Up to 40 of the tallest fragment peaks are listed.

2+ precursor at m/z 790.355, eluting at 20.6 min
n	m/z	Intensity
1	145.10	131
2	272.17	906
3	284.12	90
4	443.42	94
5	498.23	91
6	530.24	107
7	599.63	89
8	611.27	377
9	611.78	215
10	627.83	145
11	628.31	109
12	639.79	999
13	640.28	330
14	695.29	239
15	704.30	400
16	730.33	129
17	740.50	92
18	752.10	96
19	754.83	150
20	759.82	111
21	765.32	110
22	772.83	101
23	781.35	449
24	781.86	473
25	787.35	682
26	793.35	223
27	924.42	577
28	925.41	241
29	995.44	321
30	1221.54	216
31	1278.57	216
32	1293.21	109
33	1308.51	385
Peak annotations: 272.17 -> y_2, 530.24 -> y_4, 730.33 -> y_6, 787.35 -> y_7, 924.42 -> y_8, 995.44 -> y_9, 498.23 -> y_9++, 1221.54 -> y_11, 611.27 -> y_11++, 1278.57 -> y_12, 639.79 -> y_12++, 704.30 -> y_13++, 754.83 -> y_14++, 793.35 -> b_8, 1308.51 -> b_13, 695.29 -> y_13-H2O++, 284.12 -> b_3-H2O, 145.10 -> a_2, 781.35 -> p-H2O++, 781.86 -> p-H2O++ M+1
Best match: ATEGPEAHGAEEEPR (confidence 0.99)
Elemental formula: C64H98N20O27
Calculated monoisotopic mass: 1578.6910 Da
Matched intensity: 80%
Cleavages seen: 10 of 14
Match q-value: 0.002
Protein: STE20-like serine/threonine-protein kinase (Slk, O08815)
Protein positions: 585-599
Organism: Rattus norvegicus
Precursor neutral mass: 1578.695 Da

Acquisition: The sample under study is from Rattus norvegicus. Protein digestion was performed with trypsin. Fragmentation: HCD; instrument: Orbitrap Exploris 480.